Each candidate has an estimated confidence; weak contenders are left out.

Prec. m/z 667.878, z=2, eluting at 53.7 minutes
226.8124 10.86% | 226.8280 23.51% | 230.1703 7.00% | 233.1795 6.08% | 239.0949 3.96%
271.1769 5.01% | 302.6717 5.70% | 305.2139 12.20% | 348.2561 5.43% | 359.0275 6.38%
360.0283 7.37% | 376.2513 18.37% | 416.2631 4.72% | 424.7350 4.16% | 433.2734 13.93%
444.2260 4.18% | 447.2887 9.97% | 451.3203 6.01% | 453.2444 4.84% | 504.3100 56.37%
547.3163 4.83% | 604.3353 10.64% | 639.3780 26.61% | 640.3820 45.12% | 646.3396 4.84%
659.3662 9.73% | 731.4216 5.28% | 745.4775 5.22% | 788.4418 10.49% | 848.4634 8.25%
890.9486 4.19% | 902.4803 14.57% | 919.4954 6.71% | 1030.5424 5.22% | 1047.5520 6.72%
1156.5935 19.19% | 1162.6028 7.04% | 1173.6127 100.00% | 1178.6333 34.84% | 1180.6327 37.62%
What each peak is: 271.1769 is y2-17, 305.2139 is cleaved tag, 416.2631 is y3, 433.2734 is b1, 547.3163 is b2, 604.3353 is b3, 659.3662 is precursor-17^2+, 731.4216 is y6, 788.4418 is y7, 848.4634 is b5, 902.4803 is y8, 919.4954 is b6, 1030.5424 is b7-17, 1047.5520 is b7
Best hit: [+304.2071]-QNGPFAQIR (0.99)
Mods: a TMTpro tag on the N-terminus
Monoisotopic mass: 1333.7427 Da
Explained intensity: 20%
Backbone bonds with an ion: 6 of 8
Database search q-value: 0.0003
Precursor neutral mass: 1333.741 Da

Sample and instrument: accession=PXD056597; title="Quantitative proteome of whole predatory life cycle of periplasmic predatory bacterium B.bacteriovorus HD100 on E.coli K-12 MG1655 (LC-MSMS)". Sample: Bdellovibrio bacteriovorus HD100. Sample conditions: strain: HD100 and K-12 MG1655; material: cell pellet; genotype: wild type; medium: Ca/HEPES buffer. Proteolytic enzyme: trypsin. MS instrument: Orbitrap Fusion Lumos.